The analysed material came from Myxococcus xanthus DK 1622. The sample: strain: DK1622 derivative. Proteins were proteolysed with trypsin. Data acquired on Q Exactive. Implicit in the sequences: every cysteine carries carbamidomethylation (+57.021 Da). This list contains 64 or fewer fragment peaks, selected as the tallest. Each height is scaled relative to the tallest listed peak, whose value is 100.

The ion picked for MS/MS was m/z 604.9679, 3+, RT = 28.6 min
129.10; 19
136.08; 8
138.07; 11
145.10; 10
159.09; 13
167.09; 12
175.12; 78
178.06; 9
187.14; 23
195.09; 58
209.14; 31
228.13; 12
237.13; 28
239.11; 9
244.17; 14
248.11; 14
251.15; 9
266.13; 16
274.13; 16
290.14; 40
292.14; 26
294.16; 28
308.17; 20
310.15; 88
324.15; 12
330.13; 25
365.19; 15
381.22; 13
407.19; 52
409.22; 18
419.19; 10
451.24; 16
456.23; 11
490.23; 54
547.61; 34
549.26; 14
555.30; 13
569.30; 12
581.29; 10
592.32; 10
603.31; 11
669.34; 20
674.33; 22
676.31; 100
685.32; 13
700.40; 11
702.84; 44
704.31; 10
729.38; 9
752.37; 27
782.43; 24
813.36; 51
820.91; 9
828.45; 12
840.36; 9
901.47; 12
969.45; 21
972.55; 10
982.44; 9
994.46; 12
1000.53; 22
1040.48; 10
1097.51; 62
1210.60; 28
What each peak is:
a2	145.10
immonium W	159.09
GH-CO internal	167.09
y1	175.12
GH internal	195.09
HV-CO internal	209.14
AGV internal	228.13
HV internal	237.13
TH internal	239.11
HL internal	251.15
y2	290.14
b3-H2O	292.14
HVG internal	294.16
GHL internal	308.17
b3	310.15
HW internal	324.15
GHLG internal	365.19
a4	381.22
y6^2+	407.19
b4	409.22
y3	419.19
b10^2+	451.24
y4	490.23
y15^3+	547.61
y10^2+	549.26
b12^2+	569.30
y16^3+	581.29
b6	603.31
y12^2+	674.33
y5	676.31
y13^2+	702.84
y14^2+	752.37
y6	813.36
y15^2+	820.91
b10	901.47
y8	969.45
b11	1000.53
y9	1040.48
y10	1097.51
y11	1210.60
Peptide matches:
  ATHVGHLGAGVHWAEDR: high, 99%
Modified residues: none
Formula: C79H117N27O23
Monoisotopic mass: 1811.8816 Da
Mass error: +0.2 ppm
Matched intensity: 78%
Cleavages seen: 16 of 16
Measured neutral mass: 1811.882 Da
Order not fixed by the main ion series: none
Likely also present: VDDVLNVSGHR (2+, m/z 605.81): b3 330.13, y4 456.23, y5 555.30, y6 669.34, y7 782.43